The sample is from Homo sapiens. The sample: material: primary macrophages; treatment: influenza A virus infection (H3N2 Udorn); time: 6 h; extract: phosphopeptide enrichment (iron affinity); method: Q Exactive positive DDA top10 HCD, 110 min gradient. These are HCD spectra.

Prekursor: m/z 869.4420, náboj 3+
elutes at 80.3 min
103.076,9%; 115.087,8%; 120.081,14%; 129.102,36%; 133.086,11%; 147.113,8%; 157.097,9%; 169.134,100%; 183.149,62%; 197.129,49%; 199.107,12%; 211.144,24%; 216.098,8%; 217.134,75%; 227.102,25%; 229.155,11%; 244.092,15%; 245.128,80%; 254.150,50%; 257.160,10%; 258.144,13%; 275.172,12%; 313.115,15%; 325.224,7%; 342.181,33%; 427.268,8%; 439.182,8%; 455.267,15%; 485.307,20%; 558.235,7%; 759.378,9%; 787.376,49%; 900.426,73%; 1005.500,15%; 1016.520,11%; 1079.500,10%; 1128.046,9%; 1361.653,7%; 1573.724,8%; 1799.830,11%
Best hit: GVPVPFPIPEPDGC[Carbamidomethyl]KSGINC[Carbamidomethyl]PIQK 0.90
Modifications: carbamidomethylation on C14 and carbamidomethylation on C20; Chemical formula: C116H184N30O34S2; Precursor error: +0.3 ppm; Share of listed intensity explained: 43%; Bond coverage: 11 of 23; Organism: Homo sapiens; Neutral mass: 2605.304 Da; Stretches of unproven order: G1-V2, V4-F6, P7-I8, P9-E10, P11-D12, G13-K15, S16-I18, N19-C20, P21-I22
What each peak is:
- F immonium, 120.08
- a2, 129.10
- y1, 147.11
- b2, 157.10
- b3, 254.15
- y2-H2O, 257.16
- y2-NH3, 258.14
- y2, 275.17
- internal-PFP, 342.18
- internal-PEPD, 439.18
- internal-PFPI, 455.27
- y4, 485.31
- internal-PDGC[Carbamidomethyl]K, 558.24
- y6, 759.38
- y14++, 787.38
- y16++, 900.43
- y18++, 1005.50
- y9, 1016.52
- y12, 1361.65
- y16, 1799.83